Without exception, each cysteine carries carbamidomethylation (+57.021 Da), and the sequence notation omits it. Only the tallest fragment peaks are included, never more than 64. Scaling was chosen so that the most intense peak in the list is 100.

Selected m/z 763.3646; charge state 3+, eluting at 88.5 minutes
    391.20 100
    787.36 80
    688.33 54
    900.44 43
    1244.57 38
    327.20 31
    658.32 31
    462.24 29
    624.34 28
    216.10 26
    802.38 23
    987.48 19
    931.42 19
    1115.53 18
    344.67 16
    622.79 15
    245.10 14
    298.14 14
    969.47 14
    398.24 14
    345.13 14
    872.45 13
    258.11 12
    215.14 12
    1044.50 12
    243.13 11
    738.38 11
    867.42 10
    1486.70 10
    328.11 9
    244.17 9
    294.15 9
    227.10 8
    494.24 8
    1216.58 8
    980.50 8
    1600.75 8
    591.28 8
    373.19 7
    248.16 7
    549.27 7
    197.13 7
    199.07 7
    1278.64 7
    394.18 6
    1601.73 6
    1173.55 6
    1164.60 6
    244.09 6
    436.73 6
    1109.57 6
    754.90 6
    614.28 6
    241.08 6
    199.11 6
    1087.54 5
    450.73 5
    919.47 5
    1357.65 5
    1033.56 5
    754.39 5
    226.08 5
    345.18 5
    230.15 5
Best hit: LRDGTDEISQELENPEAPM[+15.9949]K [99%]
Molecular formula: C94H154N26O38S
Calculated mass: 2287.0638 Da
Precursor error: +3.6 ppm
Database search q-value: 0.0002
Observed mass: 2287.072 Da
Stretches of unproven order: L1-D6, M19-K20
Annotated peaks: 391.20 = y3, 787.36 = b7, 688.33 = y6, 900.44 = b8, 1244.57 = b11, 327.20 = y3-CH4SO, 658.32 = b6, 462.24 = y4, 624.34 = y6-CH4SO, 216.10 = internal-SQ, 802.38 = y7, 987.48 = b9, 931.42 = y8, 1115.53 = b10, 344.67 = y6^2, 622.79 = b11^2, 245.10 = internal-PM[+15.9949], 298.14 = internal-PEA, 969.47 = b9-H2O, 398.24 = y4-CH4SO, 872.45 = a8, 258.11 = internal-QE, 215.14 = internal-EI-CO, 1044.50 = y9, 243.13 = internal-EI, 738.38 = y7-CH4SO, 867.42 = y8-CH4SO, 1486.70 = b13, 294.15 = y2, 227.10 = internal-PE, 494.24 = b9^2, 1216.58 = a11, 980.50 = y9-CH4SO, 1600.75 = b14, 591.28 = y5, 373.19 = y3-H2O, 549.27 = b10-H2O^2, 394.18 = b7^2, 1173.55 = y10, 244.09 = internal-EN, 614.28 = b11-NH3^2, 199.11 = internal-PE-CO, 1087.54 = a10, 450.73 = b8^2, 1357.65 = b12, 226.08 = internal-EN-H2O, 230.15 = y2-CH4SO

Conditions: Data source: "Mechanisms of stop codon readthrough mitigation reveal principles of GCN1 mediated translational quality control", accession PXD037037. Organisms in this study: Caenorhabditis elegans and Homo sapiens. Digested with trypsin. Precursors were fragmented using HCD; instrument: Q Exactive HF.